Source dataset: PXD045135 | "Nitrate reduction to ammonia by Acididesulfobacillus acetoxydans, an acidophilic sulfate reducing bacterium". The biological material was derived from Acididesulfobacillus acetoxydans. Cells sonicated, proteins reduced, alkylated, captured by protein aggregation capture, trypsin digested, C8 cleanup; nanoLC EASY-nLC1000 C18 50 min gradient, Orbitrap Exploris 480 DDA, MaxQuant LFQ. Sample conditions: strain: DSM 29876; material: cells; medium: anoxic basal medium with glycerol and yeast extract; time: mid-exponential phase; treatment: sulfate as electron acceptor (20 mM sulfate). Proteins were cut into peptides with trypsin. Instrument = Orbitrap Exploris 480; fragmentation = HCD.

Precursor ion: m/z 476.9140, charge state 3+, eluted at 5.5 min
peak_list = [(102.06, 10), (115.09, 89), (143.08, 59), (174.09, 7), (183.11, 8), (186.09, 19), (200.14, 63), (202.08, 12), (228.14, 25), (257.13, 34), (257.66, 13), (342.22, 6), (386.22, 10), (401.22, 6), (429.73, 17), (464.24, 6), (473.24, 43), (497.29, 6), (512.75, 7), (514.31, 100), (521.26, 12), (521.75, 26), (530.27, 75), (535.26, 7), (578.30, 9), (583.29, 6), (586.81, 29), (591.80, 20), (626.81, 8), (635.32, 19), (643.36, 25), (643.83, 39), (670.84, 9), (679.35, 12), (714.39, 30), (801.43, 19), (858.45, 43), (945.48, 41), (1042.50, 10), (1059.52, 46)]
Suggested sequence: AANINSGSAEPNRK [high]
Formula: C57H97N21O22
Bonds covered: 10 of 13
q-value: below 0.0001
From protein: Large ribosomal subunit protein uL11 (rplK, A0A8S0W6S9)
Residues: 82-95
Protein's organism: Acididesulfobacillus acetoxydans
Observed mass: 1427.720 Da
Stretches of unproven order: P11-K14
Fragment matches:
102.06  E immonium
115.09  a2
143.08  b2
174.09  NS-28 internal
186.09  AN internal
200.14  NI-28 internal
202.08  NS internal
228.14  NI internal
257.13  b3
257.66  y4^2
401.22  y7^2
429.73  y8^2
464.24  y9-18^2
473.24  y9^2
497.29  y4-17
514.31  y4
521.26  y10-18^2
521.75  y10-17^2
530.27  y10^2
578.30  y11-17^2
586.81  y11^2
635.32  y12-17^2
643.36  y5
643.83  y12^2
670.84  y13-17^2
679.35  y13^2
714.39  y6
801.43  y7
858.45  y8
945.48  y9
1042.50  y10-17
1059.52  y10